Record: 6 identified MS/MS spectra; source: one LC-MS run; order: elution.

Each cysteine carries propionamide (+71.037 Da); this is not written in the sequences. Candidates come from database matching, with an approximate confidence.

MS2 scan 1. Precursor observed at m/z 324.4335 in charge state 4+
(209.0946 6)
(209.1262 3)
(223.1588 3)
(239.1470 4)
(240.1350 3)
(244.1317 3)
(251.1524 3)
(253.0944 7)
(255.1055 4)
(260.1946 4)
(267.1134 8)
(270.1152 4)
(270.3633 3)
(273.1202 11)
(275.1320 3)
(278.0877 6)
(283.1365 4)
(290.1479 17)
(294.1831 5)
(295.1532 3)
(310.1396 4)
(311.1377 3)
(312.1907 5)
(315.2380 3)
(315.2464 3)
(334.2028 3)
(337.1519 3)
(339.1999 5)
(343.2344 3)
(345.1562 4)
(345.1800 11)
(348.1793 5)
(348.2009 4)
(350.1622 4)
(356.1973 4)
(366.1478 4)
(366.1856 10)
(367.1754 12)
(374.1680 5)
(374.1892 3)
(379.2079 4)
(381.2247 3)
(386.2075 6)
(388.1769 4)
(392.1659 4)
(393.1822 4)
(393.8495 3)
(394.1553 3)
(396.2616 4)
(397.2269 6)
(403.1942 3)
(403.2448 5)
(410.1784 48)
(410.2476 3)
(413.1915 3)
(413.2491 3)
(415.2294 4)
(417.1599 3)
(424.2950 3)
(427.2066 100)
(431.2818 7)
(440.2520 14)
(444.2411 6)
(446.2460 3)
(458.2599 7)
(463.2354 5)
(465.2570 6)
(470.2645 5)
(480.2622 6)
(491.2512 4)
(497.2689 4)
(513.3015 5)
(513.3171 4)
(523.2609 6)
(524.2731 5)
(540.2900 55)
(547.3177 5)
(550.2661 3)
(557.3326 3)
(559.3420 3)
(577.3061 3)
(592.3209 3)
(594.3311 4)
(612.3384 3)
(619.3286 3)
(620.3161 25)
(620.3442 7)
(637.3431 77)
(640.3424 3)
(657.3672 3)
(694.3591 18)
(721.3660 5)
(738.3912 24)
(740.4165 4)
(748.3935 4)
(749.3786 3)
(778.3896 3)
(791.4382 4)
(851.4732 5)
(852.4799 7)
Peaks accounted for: y_2 = 290.1479, y_3 = 427.2066, y_4 = 540.2900, y_5 = 637.3431, y_6 = 738.3912, y_7 = 851.4732, b_4 = 444.2411, b_5 = 557.3326, y_2-NH3 = 273.1202, y_3-NH3 = 410.1784, y_4-NH3 = 523.2609, y_5-H2O = 619.3286, y_5-NH3 = 620.3161, y_6-NH3 = 721.3660, int DK = 244.1317, int IH = 251.1524, int HD = 253.0944, int LTP-H2O = 294.1831, int LTP = 312.1907, int KLT = 343.2344, int TDK = 345.1800, int PIH = 348.2009, int TDKL = 458.2599
Candidate: VTDKLTPIHDR
Probability: 0.99
Other candidates: n/a

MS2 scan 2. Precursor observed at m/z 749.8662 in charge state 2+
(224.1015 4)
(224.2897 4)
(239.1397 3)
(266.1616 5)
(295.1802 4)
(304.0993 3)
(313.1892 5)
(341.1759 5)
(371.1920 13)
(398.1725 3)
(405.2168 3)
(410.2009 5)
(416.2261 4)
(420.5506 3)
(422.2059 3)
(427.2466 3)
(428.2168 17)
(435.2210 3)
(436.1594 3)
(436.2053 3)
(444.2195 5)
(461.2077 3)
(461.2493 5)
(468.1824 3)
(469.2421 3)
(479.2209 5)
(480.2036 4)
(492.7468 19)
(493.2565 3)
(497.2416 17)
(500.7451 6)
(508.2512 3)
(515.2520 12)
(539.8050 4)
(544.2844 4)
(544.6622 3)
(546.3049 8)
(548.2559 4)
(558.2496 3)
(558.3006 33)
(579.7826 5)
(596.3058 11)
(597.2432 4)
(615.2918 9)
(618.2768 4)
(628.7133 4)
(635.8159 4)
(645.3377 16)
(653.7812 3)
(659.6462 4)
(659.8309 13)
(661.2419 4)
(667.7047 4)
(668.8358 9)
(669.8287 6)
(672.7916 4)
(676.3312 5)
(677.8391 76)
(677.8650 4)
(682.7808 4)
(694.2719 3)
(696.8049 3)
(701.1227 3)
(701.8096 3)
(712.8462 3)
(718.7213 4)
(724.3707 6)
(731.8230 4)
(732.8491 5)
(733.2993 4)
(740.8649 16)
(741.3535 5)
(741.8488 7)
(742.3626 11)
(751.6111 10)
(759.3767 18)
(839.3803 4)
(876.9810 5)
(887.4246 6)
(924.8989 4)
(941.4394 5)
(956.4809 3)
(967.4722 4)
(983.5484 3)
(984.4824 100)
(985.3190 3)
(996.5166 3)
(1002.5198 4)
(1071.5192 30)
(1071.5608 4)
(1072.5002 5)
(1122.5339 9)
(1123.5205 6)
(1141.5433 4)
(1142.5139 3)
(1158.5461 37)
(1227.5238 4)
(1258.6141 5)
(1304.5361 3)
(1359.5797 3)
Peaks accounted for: y_4 = 461.2493, y_5 = 558.3006, y_6 = 645.3377, y_7 = 759.3767, y_8 = 887.4246, y_8++ = 444.2195, y_9 = 984.4824, y_9++ = 492.7468, y_10 = 1071.5192, y_11 = 1158.5461, y_11++ = 579.7826, y_13++ = 677.8391, b_4 = 341.1759, b_5 = 428.2168, b_6 = 515.2520, b_10 = 941.4394, y_7-NH3 = 742.3626, y_7-H2O++ = 371.1920, y_8-H2O++ = 435.2210, y_9-NH3 = 967.4722, y_11-NH3 = 1141.5433, y_13-H2O++ = 668.8358, y_14-NH3++ = 712.8462, b_3-H2O = 224.1015, b_5-H2O = 410.2009, b_6-H2O = 497.2416, a_4 = 313.1892, prec-H2O++ = 740.8649, prec-NH3++ = 741.3535, int PVSSPQ = 596.3058, prec-NH3++ iso1 = 741.8488
Candidate: GSPVSSPQNSPGTQR
Probability: 0.99
Other candidates: n/a

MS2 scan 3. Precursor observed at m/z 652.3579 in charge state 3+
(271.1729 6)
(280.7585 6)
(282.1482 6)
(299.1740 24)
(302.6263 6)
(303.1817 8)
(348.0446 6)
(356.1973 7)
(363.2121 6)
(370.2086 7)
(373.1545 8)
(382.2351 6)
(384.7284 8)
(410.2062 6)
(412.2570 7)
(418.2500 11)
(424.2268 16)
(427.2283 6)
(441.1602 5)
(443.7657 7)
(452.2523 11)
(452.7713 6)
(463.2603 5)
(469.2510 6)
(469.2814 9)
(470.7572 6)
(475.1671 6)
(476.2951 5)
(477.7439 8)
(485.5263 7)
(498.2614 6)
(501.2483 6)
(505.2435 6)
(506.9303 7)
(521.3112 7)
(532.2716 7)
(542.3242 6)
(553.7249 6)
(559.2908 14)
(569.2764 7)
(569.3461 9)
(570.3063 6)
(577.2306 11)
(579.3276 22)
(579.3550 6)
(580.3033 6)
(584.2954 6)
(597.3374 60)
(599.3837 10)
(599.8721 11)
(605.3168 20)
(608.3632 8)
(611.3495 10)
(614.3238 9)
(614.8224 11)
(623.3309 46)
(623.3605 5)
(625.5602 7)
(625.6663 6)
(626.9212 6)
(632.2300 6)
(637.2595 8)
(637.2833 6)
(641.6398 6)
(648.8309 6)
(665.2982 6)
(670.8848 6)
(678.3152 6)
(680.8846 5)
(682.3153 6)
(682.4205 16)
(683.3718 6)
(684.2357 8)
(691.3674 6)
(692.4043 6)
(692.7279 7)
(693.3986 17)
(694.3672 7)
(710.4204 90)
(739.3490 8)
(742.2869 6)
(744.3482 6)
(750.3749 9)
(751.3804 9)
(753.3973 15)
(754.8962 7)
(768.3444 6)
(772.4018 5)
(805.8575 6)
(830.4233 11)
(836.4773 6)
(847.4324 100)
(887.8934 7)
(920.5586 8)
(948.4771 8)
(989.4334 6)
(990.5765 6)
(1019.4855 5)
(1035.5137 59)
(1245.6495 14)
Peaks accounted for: y_6 = 750.3749, y_7 = 847.4324, y_7++ = 424.2268, y_8 = 948.4771, y_9 = 1035.5137, y_11 = 1245.6495, y_11++ = 623.3309, y_15++ = 772.4018, b_3 = 299.1740, b_4 = 412.2570, b_5 = 469.2814, b_7 = 597.3374, b_8 = 710.4204, b_10 = 920.5586, y_7-NH3 = 830.4233, y_11-H2O++ = 614.3238, y_11-NH3++ = 614.8224, b_3-NH3 = 282.1482, b_5-NH3 = 452.2523, b_7-H2O = 579.3276, b_7-NH3 = 580.3033, b_8-H2O = 692.4043, b_8-NH3 = 693.3986, b_11-NH3 = 990.5765, a_3 = 271.1729, int TPC = 373.1545
Candidate: QAVLGAGLPISTPCTTINK
Probability: 0.99
Other candidates: n/a

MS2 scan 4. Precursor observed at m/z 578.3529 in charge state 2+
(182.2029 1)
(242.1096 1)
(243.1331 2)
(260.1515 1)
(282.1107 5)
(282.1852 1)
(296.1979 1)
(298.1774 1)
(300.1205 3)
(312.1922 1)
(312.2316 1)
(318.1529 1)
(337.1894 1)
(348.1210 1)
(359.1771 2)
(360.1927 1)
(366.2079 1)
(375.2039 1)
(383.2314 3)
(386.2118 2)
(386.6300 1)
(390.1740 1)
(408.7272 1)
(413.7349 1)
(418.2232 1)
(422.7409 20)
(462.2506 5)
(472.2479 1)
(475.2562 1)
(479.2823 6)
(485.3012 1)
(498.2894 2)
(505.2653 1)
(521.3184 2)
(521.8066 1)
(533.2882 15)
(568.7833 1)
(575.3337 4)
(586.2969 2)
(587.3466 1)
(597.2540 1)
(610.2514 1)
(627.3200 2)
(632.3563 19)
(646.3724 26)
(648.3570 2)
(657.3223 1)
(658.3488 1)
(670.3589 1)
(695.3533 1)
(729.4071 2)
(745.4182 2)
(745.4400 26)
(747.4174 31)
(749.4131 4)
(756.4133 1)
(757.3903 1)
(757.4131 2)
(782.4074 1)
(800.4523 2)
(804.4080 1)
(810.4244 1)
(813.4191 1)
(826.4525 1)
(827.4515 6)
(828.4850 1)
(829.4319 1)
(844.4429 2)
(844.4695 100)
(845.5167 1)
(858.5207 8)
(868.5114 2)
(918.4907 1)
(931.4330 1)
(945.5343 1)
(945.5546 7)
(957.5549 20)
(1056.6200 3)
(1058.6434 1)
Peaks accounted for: y_3 = 462.2506, y_4 = 533.2882, y_5 = 646.3724, y_6 = 747.4174, y_7 = 844.4695, y_7++ = 422.7409, y_8 = 957.5549, y_8++ = 479.2823, y_9 = 1056.6200, b_3 = 312.2316, b_8 = 868.5114, y_6-H2O = 729.4071, y_7-H2O = 826.4525, y_7-NH3 = 827.4515, y_7-H2O++ = 413.7349, int LPT = 312.1922, int LAC = 359.1771, int PTLA = 383.2314, int PTLACL = 670.3589
Candidate: VVLPTLACLR
Probability: 0.99
Other candidates: n/a

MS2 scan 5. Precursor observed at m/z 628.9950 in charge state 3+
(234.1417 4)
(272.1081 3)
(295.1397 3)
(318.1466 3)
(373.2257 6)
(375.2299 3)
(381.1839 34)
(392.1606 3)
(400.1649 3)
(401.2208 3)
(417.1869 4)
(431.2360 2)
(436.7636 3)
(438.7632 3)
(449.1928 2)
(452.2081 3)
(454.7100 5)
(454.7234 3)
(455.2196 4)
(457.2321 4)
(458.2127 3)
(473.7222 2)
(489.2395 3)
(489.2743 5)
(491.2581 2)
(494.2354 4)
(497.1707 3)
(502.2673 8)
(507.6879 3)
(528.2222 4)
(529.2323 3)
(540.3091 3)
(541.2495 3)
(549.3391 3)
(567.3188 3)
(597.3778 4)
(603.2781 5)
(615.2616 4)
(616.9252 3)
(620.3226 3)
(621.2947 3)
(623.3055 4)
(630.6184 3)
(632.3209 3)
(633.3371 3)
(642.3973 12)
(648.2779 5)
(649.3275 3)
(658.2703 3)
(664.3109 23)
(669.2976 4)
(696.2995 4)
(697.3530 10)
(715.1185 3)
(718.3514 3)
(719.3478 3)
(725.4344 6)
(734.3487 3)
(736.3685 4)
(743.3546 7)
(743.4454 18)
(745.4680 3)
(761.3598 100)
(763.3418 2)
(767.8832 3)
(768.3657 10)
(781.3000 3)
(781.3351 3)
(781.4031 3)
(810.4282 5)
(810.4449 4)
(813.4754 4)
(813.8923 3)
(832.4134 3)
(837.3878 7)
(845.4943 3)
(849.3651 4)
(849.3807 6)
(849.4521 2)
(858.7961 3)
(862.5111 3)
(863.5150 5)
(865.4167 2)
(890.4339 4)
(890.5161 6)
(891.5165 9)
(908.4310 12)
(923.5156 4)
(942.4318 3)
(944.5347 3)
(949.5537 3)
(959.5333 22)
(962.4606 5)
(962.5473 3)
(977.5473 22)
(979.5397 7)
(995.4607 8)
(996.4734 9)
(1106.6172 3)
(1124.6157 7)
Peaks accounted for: y_2 = 234.1417, y_5 = 664.3109, y_6 = 761.3598, y_6++ = 381.1839, y_7 = 908.4310, y_7++ = 454.7234, y_8 = 995.4607, b_6 = 642.3973, b_7 = 743.4454, b_8 = 890.5161, b_9 = 977.5473, b_9++ = 489.2743, b_10 = 1124.6157, y_6-H2O = 743.3546, y_14-NH3++ = 813.8923, b_7-H2O = 725.4344, b_9-H2O = 959.5333, a_9 = 949.5537, int PC = 272.1081, int PCQ = 400.1649, int PVGF = 401.2208, int PVGFT = 502.2673, int PCQQ = 528.2222
Candidate: KLPVGFTFSFPCQQSK
Probability: 0.90
Other candidates: n/a

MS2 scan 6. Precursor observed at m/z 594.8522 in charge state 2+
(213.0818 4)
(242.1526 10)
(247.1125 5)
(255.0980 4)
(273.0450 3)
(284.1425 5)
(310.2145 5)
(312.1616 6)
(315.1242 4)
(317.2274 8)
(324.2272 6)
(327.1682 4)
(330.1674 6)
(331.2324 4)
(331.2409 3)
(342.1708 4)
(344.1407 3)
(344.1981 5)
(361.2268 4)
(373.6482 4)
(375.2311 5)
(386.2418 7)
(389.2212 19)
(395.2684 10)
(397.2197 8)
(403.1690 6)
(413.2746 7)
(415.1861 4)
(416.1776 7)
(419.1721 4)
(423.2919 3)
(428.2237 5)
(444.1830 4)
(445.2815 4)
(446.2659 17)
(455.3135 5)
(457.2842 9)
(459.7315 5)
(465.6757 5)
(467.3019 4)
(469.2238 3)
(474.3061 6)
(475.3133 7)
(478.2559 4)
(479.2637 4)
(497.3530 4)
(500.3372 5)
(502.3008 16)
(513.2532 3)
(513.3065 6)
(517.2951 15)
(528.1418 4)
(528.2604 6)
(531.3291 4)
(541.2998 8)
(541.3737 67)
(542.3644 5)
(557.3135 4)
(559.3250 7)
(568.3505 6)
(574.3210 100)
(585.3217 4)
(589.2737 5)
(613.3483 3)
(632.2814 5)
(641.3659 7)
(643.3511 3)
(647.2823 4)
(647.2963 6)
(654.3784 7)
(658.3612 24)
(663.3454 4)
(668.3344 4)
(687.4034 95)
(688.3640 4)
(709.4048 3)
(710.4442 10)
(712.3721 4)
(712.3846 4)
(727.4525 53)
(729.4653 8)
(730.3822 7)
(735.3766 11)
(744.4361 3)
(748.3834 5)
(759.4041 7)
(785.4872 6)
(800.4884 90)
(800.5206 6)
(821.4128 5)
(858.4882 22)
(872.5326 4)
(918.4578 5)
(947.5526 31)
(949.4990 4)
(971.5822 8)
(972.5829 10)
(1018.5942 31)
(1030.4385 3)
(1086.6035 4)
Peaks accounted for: y_4 = 446.2659, y_5 = 517.2951, y_6 = 574.3210, y_7 = 687.4034, y_8 = 800.4884, y_9 = 947.5526, y_10 = 1018.5942, b_3 = 242.1526, b_4 = 389.2212, b_5 = 502.3008, a_4 = 361.2268, a_5 = 474.3061, int LAFI = 445.2815
Candidate: GLAFILGAEGIK
Probability: 0.99
Other candidates: n/a

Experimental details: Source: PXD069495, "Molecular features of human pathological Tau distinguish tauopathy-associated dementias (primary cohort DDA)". The analysed material came from Homo sapiens. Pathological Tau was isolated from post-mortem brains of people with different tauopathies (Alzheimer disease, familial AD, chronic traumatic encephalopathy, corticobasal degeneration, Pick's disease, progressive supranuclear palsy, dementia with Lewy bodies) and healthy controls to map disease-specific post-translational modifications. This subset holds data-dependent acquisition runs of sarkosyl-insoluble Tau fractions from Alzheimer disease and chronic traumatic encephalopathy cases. Experimental condition: material: cerebral cortex; clinical group: Alzheimer disease; extract: sarkosyl-insoluble fraction. Proteolytic enzyme: trypsin. The experiment used timsTOF Pro as its mass spectrometer.